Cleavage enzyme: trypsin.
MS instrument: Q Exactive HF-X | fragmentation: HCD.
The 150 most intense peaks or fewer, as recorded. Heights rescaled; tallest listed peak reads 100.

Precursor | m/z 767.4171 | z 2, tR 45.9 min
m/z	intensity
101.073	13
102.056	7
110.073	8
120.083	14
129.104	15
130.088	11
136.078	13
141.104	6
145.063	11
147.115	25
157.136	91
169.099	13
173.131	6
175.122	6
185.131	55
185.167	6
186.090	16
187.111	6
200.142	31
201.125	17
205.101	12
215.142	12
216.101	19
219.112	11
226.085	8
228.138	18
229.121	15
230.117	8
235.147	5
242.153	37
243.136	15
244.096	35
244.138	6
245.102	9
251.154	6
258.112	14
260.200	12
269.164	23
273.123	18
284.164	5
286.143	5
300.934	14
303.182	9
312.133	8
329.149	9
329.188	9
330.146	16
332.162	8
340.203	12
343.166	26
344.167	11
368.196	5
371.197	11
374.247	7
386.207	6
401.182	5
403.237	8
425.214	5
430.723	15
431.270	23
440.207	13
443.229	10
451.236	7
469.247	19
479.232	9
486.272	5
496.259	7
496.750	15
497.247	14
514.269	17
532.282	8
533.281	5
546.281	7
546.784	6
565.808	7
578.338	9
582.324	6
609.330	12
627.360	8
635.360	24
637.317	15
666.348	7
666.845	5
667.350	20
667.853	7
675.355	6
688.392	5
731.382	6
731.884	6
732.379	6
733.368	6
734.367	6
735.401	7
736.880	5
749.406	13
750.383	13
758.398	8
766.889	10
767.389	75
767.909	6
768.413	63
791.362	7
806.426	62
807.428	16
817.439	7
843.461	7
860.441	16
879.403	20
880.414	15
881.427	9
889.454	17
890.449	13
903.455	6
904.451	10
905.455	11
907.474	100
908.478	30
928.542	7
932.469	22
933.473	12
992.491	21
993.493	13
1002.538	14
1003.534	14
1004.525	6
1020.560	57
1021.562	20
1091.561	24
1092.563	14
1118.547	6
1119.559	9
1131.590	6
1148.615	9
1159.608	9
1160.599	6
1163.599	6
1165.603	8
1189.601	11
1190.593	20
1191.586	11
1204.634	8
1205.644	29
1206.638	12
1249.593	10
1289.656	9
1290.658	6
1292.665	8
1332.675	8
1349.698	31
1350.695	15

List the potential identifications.
AIGSGQLTGNGFGNLK
Assignment confidence: confident

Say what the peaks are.
101.073	Imm-Q
120.083	Imm-F
129.104	y1-H2O
130.088	y1-NH3
145.063	internal GS
147.115	y1
157.136	a2
185.131	b2
186.090	internal GQ
200.142	internal NL-CO
205.101	internal GF
215.142	internal LT
228.138	internal NL
242.153	b3
260.200	y2
273.123	internal SGQ
329.188	b4
330.146	internal GSGQ
368.196	b5-H2O
374.247	y3
386.207	b5
431.270	y4
486.272	a6
496.259	b6-H2O
514.269	b6
565.808	y11-H2O(2+)
578.338	y5
627.360	b7
635.360	y6
666.348	y14-H2O(2+)
666.845	y14-H2O(2+) M+1
675.355	y14(2+)
732.379	y7-NH3
749.406	y7
806.426	y8
807.428	y8 M+1
907.474	y9
908.478	y9 M+1
1003.534	y10-NH3
1020.560	y10
1021.562	y10 M+1
1131.590	y11-NH3
1148.615	y11
1205.644	y12
1206.638	y12 M+1
1292.665	y13
1332.675	y14-NH3
1349.698	y14
1350.695	y14 M+1

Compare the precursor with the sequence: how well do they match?
Error +16.3 ppm vs. calculated m/z 767.4046.

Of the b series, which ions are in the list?
b2, b3, b4, b5, b6 and b7.

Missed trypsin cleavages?
There are none.